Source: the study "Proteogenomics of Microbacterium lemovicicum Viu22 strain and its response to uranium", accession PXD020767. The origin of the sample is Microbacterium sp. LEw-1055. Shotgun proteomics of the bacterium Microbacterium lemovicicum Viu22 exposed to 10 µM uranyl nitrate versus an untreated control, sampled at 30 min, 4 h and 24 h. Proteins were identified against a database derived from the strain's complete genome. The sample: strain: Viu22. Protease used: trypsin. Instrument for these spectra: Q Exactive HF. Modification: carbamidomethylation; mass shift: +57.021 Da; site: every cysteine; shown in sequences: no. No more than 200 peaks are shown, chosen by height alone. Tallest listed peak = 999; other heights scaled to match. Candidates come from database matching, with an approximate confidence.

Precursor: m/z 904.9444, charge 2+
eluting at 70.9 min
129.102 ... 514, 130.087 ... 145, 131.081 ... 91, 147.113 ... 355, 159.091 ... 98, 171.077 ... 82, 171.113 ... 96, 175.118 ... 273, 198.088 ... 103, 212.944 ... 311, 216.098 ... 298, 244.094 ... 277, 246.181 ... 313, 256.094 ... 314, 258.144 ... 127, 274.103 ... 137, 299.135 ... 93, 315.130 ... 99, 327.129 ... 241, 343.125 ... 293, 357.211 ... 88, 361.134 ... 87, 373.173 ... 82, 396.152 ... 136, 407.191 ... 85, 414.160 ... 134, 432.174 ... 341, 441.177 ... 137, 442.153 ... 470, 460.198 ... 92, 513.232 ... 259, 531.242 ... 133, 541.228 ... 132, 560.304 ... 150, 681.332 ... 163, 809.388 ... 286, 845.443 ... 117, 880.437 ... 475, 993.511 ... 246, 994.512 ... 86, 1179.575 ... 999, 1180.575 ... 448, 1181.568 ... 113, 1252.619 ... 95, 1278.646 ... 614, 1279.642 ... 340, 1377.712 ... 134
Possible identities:
  ASDSAVVGELAQGTNYAR (confidence 99%)
Formula: C75H121N23O29; Theoretical neutral mass: 1807.8701 Da; Matched intensity: 63%; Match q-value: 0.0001; Neutral mass: 1807.874 Da; Order taken from the database: A1-D3, G8-E9, G13-A17
Annotated peaks:
m/z 175.118: y1
m/z 681.332: y6
m/z 809.388: y7
m/z 880.437: y8
m/z 993.511: y9
m/z 1179.575: y11
m/z 1278.646: y12
m/z 1377.712: y13
m/z 274.103: b3
m/z 361.134: b4
m/z 432.174: b5
m/z 531.242: b6
m/z 256.094: b3-H2O
m/z 343.125: b4-H2O
m/z 414.160: b5-H2O
m/z 513.232: b6-H2O
m/z 131.081: a2
m/z 171.113: int(AV)
m/z 198.088: int(TN-H2O)
m/z 216.098: int(TN)
m/z 258.144: int(SAV)
m/z 357.211: int(SAVV)
m/z 373.173: int(DSAV)
m/z 994.512: y9 isotope
m/z 1180.575: y11 isotope
m/z 1181.568: y11 2nd isotope
m/z 1279.642: y12 isotope